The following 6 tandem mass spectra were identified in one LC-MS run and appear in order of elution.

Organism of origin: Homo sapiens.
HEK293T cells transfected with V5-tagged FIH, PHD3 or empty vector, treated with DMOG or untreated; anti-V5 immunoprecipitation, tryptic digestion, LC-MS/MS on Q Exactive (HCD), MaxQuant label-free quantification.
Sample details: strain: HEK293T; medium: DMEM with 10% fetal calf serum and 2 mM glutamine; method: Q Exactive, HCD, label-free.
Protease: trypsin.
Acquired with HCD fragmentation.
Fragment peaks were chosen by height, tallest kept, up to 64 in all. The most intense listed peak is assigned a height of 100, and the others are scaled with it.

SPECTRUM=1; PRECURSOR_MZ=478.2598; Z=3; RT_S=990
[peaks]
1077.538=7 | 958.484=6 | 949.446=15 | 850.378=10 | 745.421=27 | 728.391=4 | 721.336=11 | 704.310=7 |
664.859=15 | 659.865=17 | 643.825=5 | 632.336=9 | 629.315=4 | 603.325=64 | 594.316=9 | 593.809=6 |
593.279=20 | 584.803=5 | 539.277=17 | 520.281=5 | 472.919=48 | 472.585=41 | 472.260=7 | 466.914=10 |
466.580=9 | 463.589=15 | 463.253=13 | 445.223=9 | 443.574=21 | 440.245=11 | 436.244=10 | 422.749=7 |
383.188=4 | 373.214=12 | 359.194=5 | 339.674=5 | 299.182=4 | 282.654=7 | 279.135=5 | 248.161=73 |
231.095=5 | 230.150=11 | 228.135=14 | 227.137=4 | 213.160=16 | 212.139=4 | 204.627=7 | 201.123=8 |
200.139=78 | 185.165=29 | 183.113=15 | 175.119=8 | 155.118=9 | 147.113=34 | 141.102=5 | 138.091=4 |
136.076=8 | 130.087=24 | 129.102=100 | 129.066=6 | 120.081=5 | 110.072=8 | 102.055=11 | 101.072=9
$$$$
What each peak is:
* 147.113 = y1
* 248.161 = y2
* 593.279 = y5
* 721.336 = y6
* 850.378 = y7
* 949.446 = y8
* 1077.538 = y9
* 539.277 = y9++
* 603.325 = y10++
* 659.865 = y11++
* 440.245 = y11+++
* 228.135 = b2
* 129.102 = y1-H2O
* 130.087 = y1-NH3
* 230.150 = y2-H2O
* 359.194 = y3-H2O
* 704.310 = y6-NH3
* 594.316 = y10-H2O++
* 200.139 = a2
* 472.260 = precursor-H2O+++
* 472.585 = precursor-NH3+++
* 231.095 = int. TE
* 101.072 = immonium Q
* 102.055 = immonium E
* 472.919 = precursor-NH3+++ iso1
Sequence: NLKKVEQDTETK (confidence 99%)

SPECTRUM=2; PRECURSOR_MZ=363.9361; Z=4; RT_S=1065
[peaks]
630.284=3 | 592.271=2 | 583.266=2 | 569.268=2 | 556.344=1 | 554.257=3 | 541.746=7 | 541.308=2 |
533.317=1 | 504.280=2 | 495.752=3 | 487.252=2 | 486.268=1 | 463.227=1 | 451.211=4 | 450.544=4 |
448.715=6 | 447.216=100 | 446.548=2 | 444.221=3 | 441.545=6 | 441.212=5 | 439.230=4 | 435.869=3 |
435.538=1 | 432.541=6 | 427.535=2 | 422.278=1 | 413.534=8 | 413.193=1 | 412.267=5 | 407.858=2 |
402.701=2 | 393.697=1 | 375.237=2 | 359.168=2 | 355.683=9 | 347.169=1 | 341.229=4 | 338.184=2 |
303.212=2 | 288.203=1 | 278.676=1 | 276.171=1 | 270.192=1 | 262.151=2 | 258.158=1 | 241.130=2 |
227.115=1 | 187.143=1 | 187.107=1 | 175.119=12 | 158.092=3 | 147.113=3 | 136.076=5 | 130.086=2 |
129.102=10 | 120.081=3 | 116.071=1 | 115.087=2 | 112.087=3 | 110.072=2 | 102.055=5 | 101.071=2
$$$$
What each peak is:
* 175.119 = y1
* 338.184 = y2
* 439.230 = y3
* 554.257 = y4
* 355.683 = y5++
* 413.193 = y6++
* 448.715 = y7++
* 541.746 = y9++
* 413.534 = y10+++
* 447.216 = y11+++
* 158.092 = y1-NH3
* 347.169 = y5-NH3++
* 187.143 = a2
* 258.158 = int. TR
* 444.221 = int. TRGE
* 102.055 = immonium E
* 112.087 = immonium R-NH3
* 136.076 = immonium Y
Sequence: LTRGEADRDTYR (confidence 99%)

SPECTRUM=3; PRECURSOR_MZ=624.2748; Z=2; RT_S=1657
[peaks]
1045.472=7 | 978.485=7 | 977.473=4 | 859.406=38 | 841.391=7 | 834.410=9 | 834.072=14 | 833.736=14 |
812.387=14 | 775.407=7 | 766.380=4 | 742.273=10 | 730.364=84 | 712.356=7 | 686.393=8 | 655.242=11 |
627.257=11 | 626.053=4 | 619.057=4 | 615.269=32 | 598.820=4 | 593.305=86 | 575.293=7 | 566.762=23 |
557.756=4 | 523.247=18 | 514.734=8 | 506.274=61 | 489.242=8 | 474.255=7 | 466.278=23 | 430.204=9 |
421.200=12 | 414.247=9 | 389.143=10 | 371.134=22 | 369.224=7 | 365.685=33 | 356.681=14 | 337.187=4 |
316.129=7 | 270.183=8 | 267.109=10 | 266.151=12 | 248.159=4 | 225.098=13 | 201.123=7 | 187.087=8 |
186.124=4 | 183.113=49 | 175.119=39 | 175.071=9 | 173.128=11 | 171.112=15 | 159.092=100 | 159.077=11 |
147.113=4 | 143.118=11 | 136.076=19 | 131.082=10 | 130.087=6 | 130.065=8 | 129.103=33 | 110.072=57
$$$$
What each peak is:
* 175.119 = y1
* 506.274 = y4
* 593.305 = y5
* 730.364 = y6
* 365.685 = y6++
* 859.406 = y7
* 430.204 = y7++
* 523.247 = y8++
* 566.762 = y9++
* 389.143 = b3
* 655.242 = b5
* 742.273 = b6
* 489.242 = y4-NH3
* 575.293 = y5-H2O
* 712.356 = y6-H2O
* 356.681 = y6-H2O++
* 841.391 = y7-H2O
* 421.200 = y7-H2O++
* 514.734 = y8-NH3++
* 557.756 = y9-H2O++
* 371.134 = b3-H2O
* 175.071 = a2
* 615.269 = precursor-H2O++
* 225.098 = int. HS
* 267.109 = int. EH
* 316.129 = int. WE
* 110.072 = immonium H
* 136.076 = immonium Y
* 159.092 = immonium W
Sequence: DSWEHSPYAR (confidence 99%)

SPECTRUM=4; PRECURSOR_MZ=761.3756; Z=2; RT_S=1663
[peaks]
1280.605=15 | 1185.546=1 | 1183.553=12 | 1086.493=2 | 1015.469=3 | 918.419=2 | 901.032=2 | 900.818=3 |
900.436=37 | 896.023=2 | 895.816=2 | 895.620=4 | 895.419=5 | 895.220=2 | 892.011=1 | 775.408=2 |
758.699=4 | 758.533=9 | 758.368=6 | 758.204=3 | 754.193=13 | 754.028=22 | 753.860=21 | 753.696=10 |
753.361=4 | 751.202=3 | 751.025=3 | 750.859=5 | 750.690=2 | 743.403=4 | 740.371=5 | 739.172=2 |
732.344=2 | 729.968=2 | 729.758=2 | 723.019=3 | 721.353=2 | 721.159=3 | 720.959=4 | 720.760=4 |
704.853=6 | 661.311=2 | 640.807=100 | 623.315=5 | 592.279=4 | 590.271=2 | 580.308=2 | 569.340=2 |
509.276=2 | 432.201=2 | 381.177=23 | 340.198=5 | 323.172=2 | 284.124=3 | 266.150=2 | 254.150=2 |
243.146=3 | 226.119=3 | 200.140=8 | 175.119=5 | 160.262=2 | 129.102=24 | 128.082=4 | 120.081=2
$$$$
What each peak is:
* 175.119 = y1
* 432.201 = y3
* 590.271 = y5
* 661.311 = y6
* 732.344 = y7
* 900.436 = y9
* 1015.469 = y10
* 1086.493 = y11
* 1183.553 = y12
* 592.279 = y12++
* 1280.605 = y13
* 640.807 = y13++
* 704.853 = y14++
* 266.150 = int. PPA
* 284.124 = int. PAD
* 381.177 = int. PPAD
Sequence: (ac)-AKPPADPAAAASPC(cam)R (confidence 99%)

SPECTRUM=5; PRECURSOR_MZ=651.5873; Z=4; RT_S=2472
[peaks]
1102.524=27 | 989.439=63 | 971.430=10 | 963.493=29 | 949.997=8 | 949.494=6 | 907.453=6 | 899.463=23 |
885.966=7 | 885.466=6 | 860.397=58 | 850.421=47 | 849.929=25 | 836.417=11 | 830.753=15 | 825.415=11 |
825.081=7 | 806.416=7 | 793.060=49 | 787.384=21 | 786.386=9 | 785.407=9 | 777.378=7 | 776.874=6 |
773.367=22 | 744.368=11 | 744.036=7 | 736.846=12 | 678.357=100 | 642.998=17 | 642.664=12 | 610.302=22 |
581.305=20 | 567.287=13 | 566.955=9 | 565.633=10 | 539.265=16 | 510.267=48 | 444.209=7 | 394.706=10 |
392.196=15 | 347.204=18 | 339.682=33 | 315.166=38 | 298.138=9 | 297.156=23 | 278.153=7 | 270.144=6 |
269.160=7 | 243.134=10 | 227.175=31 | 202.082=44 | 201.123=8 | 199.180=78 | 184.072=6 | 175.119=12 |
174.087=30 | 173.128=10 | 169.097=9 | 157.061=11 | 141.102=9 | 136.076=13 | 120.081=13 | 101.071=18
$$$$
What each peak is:
* 175.119 = y1
* 347.204 = y3
* 510.267 = y4
* 581.305 = y5
* 678.357 = y6
* 339.682 = y6++
* 806.416 = y7
* 565.633 = y14+++
* 744.036 = y18+++
* 793.060 = y19+++
* 830.753 = y20+++
* 227.175 = b2
* 785.407 = b12++
* 849.929 = b13++
* 566.955 = b13+++
* 899.463 = b14++
* 963.493 = b15++
* 642.664 = b15+++
* 394.706 = y7-H2O++
* 199.180 = a2
* 141.102 = int. PA-CO
* 169.097 = int. PA
* 297.156 = int. QPA
* 101.071 = immonium Q
* 120.081 = immonium F
* 136.076 = immonium Y
* 567.287 = b13+++ iso1
* 642.998 = b15+++ iso1
* 744.368 = y18+++ iso1
Sequence: LLFFWSDRRNPHEVQPAYATR (confidence 99%)

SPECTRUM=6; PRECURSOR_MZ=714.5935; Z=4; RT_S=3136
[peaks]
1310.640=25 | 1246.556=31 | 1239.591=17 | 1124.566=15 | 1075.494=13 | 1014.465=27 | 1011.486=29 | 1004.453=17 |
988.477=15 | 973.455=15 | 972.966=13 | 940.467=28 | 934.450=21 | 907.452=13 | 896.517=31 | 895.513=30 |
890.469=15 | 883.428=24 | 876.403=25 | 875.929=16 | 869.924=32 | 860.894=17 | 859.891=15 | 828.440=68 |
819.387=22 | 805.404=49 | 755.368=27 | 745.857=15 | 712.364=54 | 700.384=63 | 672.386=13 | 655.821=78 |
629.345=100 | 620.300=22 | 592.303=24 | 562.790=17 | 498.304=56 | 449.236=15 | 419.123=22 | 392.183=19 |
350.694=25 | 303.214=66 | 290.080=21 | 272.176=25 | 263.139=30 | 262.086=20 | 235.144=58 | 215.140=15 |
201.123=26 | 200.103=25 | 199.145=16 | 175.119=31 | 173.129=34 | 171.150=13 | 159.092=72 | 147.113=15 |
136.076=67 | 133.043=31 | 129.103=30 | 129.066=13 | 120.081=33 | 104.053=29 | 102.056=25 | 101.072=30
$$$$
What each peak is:
* 175.119 = y1
* 303.214 = y2
* 592.303 = y5
* 755.368 = y6
* 883.428 = y7
* 1011.486 = y8
* 1124.566 = y9
* 562.790 = y9++
* 1239.591 = y10
* 620.300 = y10++
* 1310.640 = y11
* 655.821 = y11++
* 712.364 = y12++
* 805.404 = y13++
* 869.924 = y14++
* 934.450 = y15++
* 1014.465 = y16++
* 498.304 = b4
* 629.345 = b5
* 700.384 = b6
* 350.694 = b6++
* 828.440 = b7
* 988.477 = b8
* 1246.556 = b10
* 120.081 = b2-NH3++
* 672.386 = a6
* 200.103 = int. AQ
* 262.086 = int. C(cam)E-CO
* 290.080 = int. C(cam)E
* 419.123 = int. C(cam)EE
* 101.072 = immonium Q
* 102.056 = immonium E
* 104.053 = immonium M
* 133.043 = immonium C(cam)
* 136.076 = immonium Y
* 159.092 = immonium W
Sequence: RVEIMAQC(cam)EEWIADIQQYSSDKR (confidence 99%)